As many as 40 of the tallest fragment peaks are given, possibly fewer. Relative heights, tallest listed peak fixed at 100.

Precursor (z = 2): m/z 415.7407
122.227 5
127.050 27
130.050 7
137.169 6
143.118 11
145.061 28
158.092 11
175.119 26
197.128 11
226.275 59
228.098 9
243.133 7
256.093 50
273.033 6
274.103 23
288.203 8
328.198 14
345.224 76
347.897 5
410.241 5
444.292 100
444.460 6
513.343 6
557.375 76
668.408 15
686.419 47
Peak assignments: b2-H2O = 127.050 | b2 = 145.061 | y1-NH3 = 158.092 | y1 = 175.119 | internal EL = 243.133 | b3-H2O = 256.093 | b3 = 274.103 | y2 = 288.203 | y3-NH3 = 328.198 | y3 = 345.224 | y4 = 444.292 | y5 = 557.375 | y6-H2O = 668.408 | y6 = 686.419
Call: GSELVGLR 0.99
Modifications: none
Precursor error: +1.3 ppm
Explained intensity: 79%
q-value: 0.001
Protein: isoleucine--tRNA ligase (CHLRE_16g651750v5, A8J9F3)
Location: 299-306
Termini: one end was not made by the enzyme
Order taken from the database: G1-S2

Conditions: Species in the dataset: Synechocystis sp. PCC 6803 and Chlamydomonas reinhardtii. Experimental condition: extract: co-immunoprecipitation eluate, in-gel trypsin digest. The digesting enzyme was trypsin. The data were collected using HCD fragmentation.